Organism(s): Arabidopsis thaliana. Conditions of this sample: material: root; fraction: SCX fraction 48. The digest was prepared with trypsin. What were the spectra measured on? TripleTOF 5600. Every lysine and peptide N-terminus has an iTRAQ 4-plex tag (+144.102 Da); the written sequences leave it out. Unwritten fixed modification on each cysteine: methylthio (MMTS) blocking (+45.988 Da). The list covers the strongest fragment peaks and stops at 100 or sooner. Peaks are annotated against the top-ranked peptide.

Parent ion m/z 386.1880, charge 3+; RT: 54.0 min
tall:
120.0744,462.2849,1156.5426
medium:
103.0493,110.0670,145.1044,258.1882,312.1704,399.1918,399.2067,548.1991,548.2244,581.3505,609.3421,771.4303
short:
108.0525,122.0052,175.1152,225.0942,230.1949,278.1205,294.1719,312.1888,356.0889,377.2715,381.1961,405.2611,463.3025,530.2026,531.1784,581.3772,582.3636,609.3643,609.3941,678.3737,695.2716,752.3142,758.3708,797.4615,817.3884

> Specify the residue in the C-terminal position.
The residue is arginine (R).

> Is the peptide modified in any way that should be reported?
The answer is no.

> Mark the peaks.
1156.5426: parent; 462.2849: b3; 548.1991: y4; 399.2067: y3; 581.3505: a4; 609.3421: b4; 258.1882: b1; 312.1704: y2; 230.1949: a1; 175.1152: y1; 405.2611: b2; 381.1961: y3-18; 377.2715: a2; 530.2026: y4-18; 531.1784: y4-17; 695.2716: y5

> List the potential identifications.
- LFGFCSHR, near certain

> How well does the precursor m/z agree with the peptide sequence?
Since the calculated m/z is 386.1886, the error works out to -1.5 ppm.